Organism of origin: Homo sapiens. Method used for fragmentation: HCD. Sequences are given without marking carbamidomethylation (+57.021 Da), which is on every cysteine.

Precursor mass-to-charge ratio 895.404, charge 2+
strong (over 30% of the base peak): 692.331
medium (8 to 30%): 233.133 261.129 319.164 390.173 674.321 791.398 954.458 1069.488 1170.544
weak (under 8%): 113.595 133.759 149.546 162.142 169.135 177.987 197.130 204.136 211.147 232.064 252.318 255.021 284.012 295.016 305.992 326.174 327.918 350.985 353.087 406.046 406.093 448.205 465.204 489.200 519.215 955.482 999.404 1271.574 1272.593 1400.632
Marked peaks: 204.136 (y2 +GK) | 319.164 (y3 +D) | 448.205 (y4 +E) | 692.331 (y6 +PF) | 791.398 (y7 +V) | 954.458 (y8 +Y) | 1069.488 (y9 +D) | 1170.544 (y10 +T) | 1271.574 (y11 +T) | 1400.632 (y12 +E) | 261.129 (b2 +M(+15.99)L) | 390.173 (b3 +E) | 519.215 (b4 +E) | 999.404 (b8) | 674.321 (y6-H2O) | 197.130 (b2-CH4SO) | 326.174 (b3-CH4SO) | 233.133 (a2) | 489.200 (int. PFED)
Suggested sequence: M(+15.99)LEETTDYVPFEDGK
How sure: confident
Modified residues: oxidation on M1 | Theoretical neutral mass: 1788.7764 Da | Share of listed intensity explained: 84% | Bonds covered: 11 of 14 | Protein's organism: Homo sapiens | Measured neutral mass: 1788.793 Da | Residues whose order the peaks leave open: M1-L2, P10-F11, G14-K15